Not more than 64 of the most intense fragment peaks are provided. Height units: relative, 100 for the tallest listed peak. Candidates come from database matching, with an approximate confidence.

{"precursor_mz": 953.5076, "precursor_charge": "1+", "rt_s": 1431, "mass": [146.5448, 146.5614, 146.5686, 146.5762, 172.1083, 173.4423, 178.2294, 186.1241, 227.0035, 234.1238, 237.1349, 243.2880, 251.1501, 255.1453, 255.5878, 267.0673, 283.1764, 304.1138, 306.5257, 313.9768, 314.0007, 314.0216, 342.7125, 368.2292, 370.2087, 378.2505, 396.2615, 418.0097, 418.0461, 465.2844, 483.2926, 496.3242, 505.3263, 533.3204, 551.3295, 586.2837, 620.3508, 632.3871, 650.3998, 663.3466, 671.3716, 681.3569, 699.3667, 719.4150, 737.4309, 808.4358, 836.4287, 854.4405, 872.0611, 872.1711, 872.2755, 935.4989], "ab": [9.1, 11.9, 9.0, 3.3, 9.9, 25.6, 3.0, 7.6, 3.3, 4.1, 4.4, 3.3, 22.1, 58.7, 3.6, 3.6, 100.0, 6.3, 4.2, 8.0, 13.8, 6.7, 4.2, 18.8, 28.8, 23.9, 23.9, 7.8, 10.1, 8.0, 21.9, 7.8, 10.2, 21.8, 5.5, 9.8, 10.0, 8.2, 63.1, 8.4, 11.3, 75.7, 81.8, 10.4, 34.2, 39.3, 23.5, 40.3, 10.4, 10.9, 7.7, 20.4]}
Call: SESPGKLHV
Match probability: 99%
Alternative assignments: -
Mods: none; Elemental formula: C41H68N12O14; Calculated monoisotopic mass: 952.4978 Da; Intensity explained: 68%; Backbone bonds with an ion: 6 of 8; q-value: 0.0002; Protein match: Endoribonuclease Dicer (DICER1, Q9UPY3); Organism: Homo sapiens; Observed mass: 952.500 Da; Stretches of unproven order: S1-E2, P4-G5
Ion assignments:
- 255.1453: y2
- 368.2292: y3
- 496.3242: y4
- 650.3998: y6
- 737.4309: y7
- 304.1138: b3
- 586.2837: b6
- 699.3667: b7
- 836.4287: b8
- 237.1349: y2-H2O
- 719.4150: y7-H2O
- 681.3569: b7-H2O
- 671.3716: a7
- 808.4358: a8
- 935.4989: precursor-H2O
- 186.1241: internal-GK
- 251.1501: internal-LH
- 283.1764: internal-PGK
- 370.2087: internal-SPGK
- 396.2615: internal-PGKL
- 533.3204: internal-PGKLH

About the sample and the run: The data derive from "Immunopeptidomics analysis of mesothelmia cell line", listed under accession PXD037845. The sample material stems from Homo sapiens. Prep note: protease digestion skipped. Note that the instrument was Orbitrap Fusion.